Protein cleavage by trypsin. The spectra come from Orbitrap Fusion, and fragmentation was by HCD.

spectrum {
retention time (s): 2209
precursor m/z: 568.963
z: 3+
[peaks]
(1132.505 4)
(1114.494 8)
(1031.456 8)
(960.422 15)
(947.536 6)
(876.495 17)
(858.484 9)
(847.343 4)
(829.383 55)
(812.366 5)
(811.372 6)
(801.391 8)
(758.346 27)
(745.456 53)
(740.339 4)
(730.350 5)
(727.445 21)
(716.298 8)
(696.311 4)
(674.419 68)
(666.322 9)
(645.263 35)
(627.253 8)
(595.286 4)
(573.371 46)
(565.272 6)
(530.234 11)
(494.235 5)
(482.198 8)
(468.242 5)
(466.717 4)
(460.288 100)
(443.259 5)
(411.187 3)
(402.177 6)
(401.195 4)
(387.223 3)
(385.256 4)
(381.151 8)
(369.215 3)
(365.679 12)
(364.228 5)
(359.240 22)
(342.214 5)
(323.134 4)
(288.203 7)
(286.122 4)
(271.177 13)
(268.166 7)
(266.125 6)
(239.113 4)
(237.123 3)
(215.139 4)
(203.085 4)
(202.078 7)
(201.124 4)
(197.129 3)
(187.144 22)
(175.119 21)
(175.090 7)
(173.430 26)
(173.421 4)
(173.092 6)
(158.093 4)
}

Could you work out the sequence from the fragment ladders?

The precursor ion at m/z 568.963 carries charge 3+, so its neutral mass is 1703.867 Da.

y ions, from the C-terminus, starting at water plus a proton (19.018):
y1 175.119: +156.101 = R
y2 288.203: +113.084 = L/I
y3 359.240: +71.037 = A
y4 460.288: +101.048 = T
y5 573.371: +113.083 = L/I
y6 674.419: +101.048 = T
y7 745.456: +71.037 = A
y8 876.495: +131.039 = M
y9 947.536: +71.041 = A
Difference between MH+ and the last y ion: 757.34 = residues left unassigned

b series, read from the N-terminus, beginning at a proton (1.007):
b 402.177: +401.170 = residues left unassigned
b 530.234: +128.057 = Q
b 645.263: +115.029 = D
b 758.346: +113.083 = L/I
b 829.383: +71.037 = A
b 960.422: +131.039 = M
b 1031.456: +71.034 = A
b 1132.505: +101.049 = T

Putting the steps together: [401.170 Da]QDLAMATLTALR. This is not a full sequence. Mass does not tell L from I, so L stands for either.

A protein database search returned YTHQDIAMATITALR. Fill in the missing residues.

- YTH: calculated 401.170, observed 401.170
Calculated mass 1703.866 Da; observed 1703.867 Da.

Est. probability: 0.99
Labelled peaks: 158.093 is y1-NH3, 173.092 is internal AT, 175.090 is internal AM-CO, 175.119 is y1, 187.144 is internal TI-CO, 197.129 is internal TI-H2O, 203.085 is internal AM, 215.139 is internal TI, 237.123 is a2, 239.113 is internal TH, 266.125 is internal HQ, 271.177 is y2-NH3, 288.203 is y2, 323.134 is b5^2, 342.214 is y3-NH3, 359.240 is y3, 364.228 is y7-H2O^2, 381.151 is internal HQD, 387.223 is internal ATIT, 402.177 is b3, 443.259 is y4-NH3, 460.288 is y4, 482.198 is internal THQD, 494.235 is internal HQDI, 530.234 is b4, 573.371 is y5, 627.253 is b5-H2O, 645.263 is b5, 674.419 is y6, 727.445 is y7-H2O, 730.350 is a6, 740.339 is b6-H2O, 745.456 is y7, 758.346 is b6, 801.391 is a7, 811.372 is b7-H2O, 829.383 is b7, 858.484 is y8-H2O, 876.495 is y8, 947.536 is y9, 960.422 is b8, 1031.456 is b9, 1114.494 is b10-H2O, 1132.505 is b10